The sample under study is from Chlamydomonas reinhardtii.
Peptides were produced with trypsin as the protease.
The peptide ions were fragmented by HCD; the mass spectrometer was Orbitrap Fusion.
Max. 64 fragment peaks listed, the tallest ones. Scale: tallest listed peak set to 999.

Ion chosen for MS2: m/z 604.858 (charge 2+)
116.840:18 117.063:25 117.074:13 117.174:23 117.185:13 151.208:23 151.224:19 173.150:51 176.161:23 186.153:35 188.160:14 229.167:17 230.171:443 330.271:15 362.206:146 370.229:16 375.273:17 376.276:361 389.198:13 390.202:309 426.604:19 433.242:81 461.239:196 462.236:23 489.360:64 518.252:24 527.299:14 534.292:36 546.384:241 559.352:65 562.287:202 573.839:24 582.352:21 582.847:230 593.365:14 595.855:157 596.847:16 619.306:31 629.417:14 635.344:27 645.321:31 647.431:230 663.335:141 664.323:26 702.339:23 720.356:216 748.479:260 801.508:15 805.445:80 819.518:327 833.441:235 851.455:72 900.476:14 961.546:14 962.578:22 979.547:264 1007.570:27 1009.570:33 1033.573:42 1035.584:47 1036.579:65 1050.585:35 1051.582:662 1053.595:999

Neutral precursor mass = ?
M = (m/z − 1.00728) × 2 = 1207.701 Da.

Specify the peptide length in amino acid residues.
Length: 7 residues.

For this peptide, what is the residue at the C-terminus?
Lysine, i.e. K.

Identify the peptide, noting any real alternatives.
[TMT6plex]-C[Carbamidomethyl]ATTGIK[TMT6plex] [near certain, 99%]

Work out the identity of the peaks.
230.171 → whole tag
362.206 → a1+
376.276 → y1+
390.202 → b1+
433.242 → a2+
461.239 → b2+
489.360 → y2+
534.292 → a3+
546.384 → y3+
562.287 → b3+
595.855 → precursor-H2O++
629.417 → y4-H2O+
635.344 → a4+
645.321 → b4-H2O+
647.431 → y4+
663.335 → b4+
702.339 → b5-H2O+
720.356 → b5+
748.479 → y5+
801.508 → y6-H2O+
805.445 → a6+
819.518 → y6+
833.441 → b6+

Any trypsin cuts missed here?
No site was missed.

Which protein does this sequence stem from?
Uncharacterized protein (CHLRE_09g392867v5, A0A2K3DCH9), residues 2393 to 2399 (shared; other genes: 1).

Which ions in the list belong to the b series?
b1, b2, b3, b4, b5 and b6.